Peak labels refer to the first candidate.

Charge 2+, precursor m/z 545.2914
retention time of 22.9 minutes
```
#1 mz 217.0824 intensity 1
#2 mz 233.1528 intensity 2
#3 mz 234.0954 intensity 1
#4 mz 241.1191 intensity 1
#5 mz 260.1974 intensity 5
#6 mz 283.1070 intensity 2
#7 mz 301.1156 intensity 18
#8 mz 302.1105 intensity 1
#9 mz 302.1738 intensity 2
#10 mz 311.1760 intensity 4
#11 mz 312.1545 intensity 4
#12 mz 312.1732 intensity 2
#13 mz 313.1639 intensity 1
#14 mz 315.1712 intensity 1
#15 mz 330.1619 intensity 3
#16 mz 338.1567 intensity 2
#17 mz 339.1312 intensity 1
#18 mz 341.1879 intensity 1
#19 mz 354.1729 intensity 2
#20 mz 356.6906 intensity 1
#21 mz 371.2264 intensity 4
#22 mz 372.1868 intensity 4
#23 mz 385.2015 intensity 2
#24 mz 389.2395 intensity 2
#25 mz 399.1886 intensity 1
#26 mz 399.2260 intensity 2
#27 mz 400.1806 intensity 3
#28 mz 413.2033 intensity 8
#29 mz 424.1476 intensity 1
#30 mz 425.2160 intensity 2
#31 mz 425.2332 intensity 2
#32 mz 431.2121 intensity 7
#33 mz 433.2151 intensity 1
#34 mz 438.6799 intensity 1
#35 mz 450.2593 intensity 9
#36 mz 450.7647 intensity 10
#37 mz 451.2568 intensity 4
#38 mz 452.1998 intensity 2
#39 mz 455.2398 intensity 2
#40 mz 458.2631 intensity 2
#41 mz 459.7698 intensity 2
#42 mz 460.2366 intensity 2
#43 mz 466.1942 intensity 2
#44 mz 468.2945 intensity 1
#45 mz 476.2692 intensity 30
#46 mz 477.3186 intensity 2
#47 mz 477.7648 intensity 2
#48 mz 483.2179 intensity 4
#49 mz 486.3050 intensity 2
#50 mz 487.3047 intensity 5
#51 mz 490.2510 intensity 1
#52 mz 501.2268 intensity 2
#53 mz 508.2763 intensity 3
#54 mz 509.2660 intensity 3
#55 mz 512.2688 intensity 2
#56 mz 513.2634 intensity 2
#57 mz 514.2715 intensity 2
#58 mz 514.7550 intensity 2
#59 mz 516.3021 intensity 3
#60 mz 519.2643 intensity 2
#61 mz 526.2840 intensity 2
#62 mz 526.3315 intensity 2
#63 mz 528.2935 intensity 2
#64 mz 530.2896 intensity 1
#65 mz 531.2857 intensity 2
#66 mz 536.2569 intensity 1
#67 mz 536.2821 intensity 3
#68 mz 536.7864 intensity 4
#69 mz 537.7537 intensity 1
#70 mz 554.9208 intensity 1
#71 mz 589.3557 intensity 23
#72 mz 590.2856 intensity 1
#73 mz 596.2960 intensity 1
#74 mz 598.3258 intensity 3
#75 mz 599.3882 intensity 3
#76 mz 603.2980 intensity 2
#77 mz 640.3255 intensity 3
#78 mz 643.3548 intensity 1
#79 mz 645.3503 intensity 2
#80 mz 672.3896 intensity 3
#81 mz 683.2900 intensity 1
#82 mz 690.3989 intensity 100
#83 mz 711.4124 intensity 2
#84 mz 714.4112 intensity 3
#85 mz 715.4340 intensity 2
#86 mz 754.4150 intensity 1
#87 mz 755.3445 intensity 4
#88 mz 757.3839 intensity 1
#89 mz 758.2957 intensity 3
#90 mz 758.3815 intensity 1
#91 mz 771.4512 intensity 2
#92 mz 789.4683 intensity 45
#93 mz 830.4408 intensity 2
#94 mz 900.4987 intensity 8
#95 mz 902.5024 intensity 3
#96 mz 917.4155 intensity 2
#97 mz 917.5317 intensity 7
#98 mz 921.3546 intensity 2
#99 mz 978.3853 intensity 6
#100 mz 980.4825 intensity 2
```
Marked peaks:
m/z 260.1974: y2
m/z 389.2395: y3
m/z 476.2692: y4
m/z 589.3557: y5
m/z 690.3989: y6
m/z 789.4683: y7
m/z 917.5317: y8
m/z 301.1156: b3
m/z 400.1806: b4
m/z 501.2268: b5
m/z 371.2264: y3-H2O
m/z 458.2631: y4-H2O
m/z 672.3896: y6-H2O
m/z 771.4512: y7-H2O
m/z 900.4987: y8-NH3
m/z 450.2593: y8-H2O²⁺
m/z 508.2763: y9-NH3²⁺
m/z 283.1070: b3-H2O
m/z 483.2179: b5-H2O
m/z 596.2960: b6-H2O
m/z 372.1868: a4
m/z 536.2821: prec-H2O²⁺
m/z 536.7864: prec-NH3²⁺
m/z 217.0824: int SE
m/z 431.2121: int TISE
m/z 450.7647: y8-H2O²⁺ 13C
Ranked matches:
#1 GDQVTISEIK	high
Modified residues: none; Formula: C46H80N12O18; Calculated monoisotopic mass: 1088.5714 Da; Error: -2.8 ppm; Matched intensity: 66%; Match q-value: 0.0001; Order not fixed by the main ion series: G1-D2, I9-K10

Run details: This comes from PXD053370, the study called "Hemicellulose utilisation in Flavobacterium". Organism(s): Flavobacterium sp. F52. Proteolysis was carried out with trypsin. Recorded on Orbitrap Fusion.